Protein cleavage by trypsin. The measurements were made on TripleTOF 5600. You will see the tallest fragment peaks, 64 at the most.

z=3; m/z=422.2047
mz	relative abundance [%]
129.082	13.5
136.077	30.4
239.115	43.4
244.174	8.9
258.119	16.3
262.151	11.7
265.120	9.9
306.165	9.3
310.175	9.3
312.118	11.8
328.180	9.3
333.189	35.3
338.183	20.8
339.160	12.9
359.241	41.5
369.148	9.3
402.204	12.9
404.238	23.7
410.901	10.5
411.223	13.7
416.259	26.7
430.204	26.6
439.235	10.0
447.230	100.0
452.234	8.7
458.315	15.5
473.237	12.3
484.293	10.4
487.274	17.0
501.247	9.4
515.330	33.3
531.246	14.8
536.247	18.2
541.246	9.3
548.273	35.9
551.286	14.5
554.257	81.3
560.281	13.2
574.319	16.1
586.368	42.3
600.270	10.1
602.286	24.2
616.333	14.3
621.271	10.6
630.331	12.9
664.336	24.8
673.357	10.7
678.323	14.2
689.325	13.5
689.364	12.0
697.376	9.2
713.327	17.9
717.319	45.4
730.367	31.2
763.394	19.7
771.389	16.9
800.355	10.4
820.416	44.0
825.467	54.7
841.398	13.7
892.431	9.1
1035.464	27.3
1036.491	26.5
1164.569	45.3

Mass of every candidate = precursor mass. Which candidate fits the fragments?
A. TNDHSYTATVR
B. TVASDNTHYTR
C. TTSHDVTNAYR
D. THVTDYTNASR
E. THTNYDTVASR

D

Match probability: 99%
Matched peaks: 136.077 immonium Y, 239.115 b2, 262.151 y2, 333.189 y3, 338.183 b3, 430.204 y4-NH3, 439.235 b4, 447.230 y4, 531.246 y5-NH3, 536.247 b5-H2O, 548.273 y5, 554.257 b5, 689.325 a6, 717.319 b6, 800.355 b7-H2O